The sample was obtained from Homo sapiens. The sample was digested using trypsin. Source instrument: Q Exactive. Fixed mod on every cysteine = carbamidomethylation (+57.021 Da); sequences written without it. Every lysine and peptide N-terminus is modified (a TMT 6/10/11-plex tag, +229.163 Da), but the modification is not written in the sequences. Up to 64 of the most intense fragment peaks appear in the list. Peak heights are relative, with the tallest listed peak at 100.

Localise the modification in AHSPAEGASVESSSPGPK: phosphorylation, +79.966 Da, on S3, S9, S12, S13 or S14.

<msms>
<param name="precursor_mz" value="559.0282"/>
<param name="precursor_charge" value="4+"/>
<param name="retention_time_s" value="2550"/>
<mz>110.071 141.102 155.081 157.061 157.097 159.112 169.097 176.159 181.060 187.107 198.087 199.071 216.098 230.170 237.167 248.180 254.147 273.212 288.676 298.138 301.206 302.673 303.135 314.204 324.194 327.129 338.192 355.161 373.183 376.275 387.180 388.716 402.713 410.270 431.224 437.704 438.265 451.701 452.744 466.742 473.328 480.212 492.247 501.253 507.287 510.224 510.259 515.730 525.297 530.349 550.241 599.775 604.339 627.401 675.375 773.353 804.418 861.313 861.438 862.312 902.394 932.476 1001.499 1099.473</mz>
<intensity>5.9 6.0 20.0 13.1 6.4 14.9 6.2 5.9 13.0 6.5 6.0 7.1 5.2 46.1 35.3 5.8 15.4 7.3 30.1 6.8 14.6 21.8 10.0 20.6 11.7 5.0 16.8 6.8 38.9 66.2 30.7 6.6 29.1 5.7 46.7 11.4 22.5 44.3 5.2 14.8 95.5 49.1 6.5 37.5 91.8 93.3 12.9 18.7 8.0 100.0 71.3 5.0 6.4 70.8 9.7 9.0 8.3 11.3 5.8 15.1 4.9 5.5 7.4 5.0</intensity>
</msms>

The observation of b5²⁺ at 387.180, b6²⁺ at 451.701 and b7²⁺ at 480.212 is consistent with S3 and inconsistent with S9. It is S3, and not S12, that fits b5²⁺ at 387.180, b6²⁺ at 451.701 and b7²⁺ at 480.212. On the basis of b5²⁺ at 387.180, b6²⁺ at 451.701 and b7²⁺ at 480.212, the site that fits is S3, not S13. The modification is placed on S3, which gives AHS[Phospho]PAEGASVESSSPGPK.

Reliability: 99%
Peak identities: 110.071 = immonium H, 141.102 = int PA-CO, 155.081 = int PG, 159.112 = int SV-CO, 169.097 = int PA, 187.107 = int SV, 198.087 = int GAS-H2O, 216.098 = int GAS, 230.170 = intact tag, 237.167 = y2²⁺, 254.147 = b3-H3PO4²⁺, 273.212 = a1, 298.138 = int PAE, 301.206 = b1, 302.673 = b4-H3PO4²⁺, 303.135 = b3²⁺, 314.204 = y4²⁺, 338.192 = b5-H3PO4²⁺, 355.161 = int PAEG, 376.275 = y1, 387.180 = b5²⁺, 402.713 = b6-H3PO4²⁺, 410.270 = a2, 431.224 = b7-H3PO4²⁺, 438.265 = b2, 451.701 = b6²⁺, 466.742 = b8-H3PO4²⁺, 473.328 = y2, 480.212 = b7²⁺, 507.287 = b3-H3PO4, 510.259 = b9-H3PO4²⁺, 515.730 = b8²⁺, 530.349 = y3, 550.241 = b9-H2O²⁺, 599.775 = b10-H2O²⁺, 604.339 = b4-H3PO4, 627.401 = y4, 675.375 = b5-H3PO4, 773.353 = b5, 804.418 = b6-H3PO4, 861.438 = b7-H3PO4, 902.394 = b6, 932.476 = b8-H3PO4, 1099.473 = b9-H2O